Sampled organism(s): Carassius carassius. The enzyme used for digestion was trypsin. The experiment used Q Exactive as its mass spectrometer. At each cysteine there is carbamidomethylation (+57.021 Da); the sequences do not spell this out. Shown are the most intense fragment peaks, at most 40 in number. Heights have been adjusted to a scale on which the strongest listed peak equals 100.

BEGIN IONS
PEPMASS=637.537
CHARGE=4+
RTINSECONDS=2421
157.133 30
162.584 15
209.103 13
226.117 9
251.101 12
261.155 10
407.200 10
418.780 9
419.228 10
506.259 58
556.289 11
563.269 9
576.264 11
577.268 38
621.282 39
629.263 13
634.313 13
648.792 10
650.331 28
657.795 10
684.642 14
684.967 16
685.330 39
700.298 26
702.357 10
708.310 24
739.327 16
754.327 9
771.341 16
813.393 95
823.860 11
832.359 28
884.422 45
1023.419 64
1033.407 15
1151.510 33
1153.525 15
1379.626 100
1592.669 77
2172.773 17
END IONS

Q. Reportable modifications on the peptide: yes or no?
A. Yes. Modification list: deamidation on N18.

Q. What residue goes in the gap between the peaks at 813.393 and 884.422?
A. The gap comes to 71.029. The residue that fits is alanine (A), residue mass 71.037.

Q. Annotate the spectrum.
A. y_2+ +NK (261.155) | y_4+ +SA (419.228) | y_5+ +S (506.259) | y_6+ +N[+0.9840] (621.282) | y_7+ +S (708.310) | y_10+ +GEE (1023.419) | y_11+ +K (1151.510) | y_11++ (576.264) | y_12++ +Y (657.795) | y_13++ +Y (739.327) | y_14+ +D (1592.669) | y_15++ +A (832.359) | b_5+ (556.289) | b_6+ +E (685.330) | b_7+ +Q (813.393) | b_7++ (407.200) | b_8+ +A (884.422) | y_12-H2O++ (648.792) | y_15-NH3++ (823.860) | a_2+ (157.133) | internal-AH (209.103)

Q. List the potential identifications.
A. AIAHYEQAADYYKGEESN[+0.9840]SSANK
How sure: 0.99

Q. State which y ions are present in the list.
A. y2, y4, y5, y6, y7, y10, y11, y12, y13, y14 and y15.

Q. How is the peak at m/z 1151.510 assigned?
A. Assignment for m/z 1151.510: y_11+, i.e. the last 11 residues (KGEESNSSANK), charge 1+.

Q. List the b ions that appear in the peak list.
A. b5, b6, b7 and b8.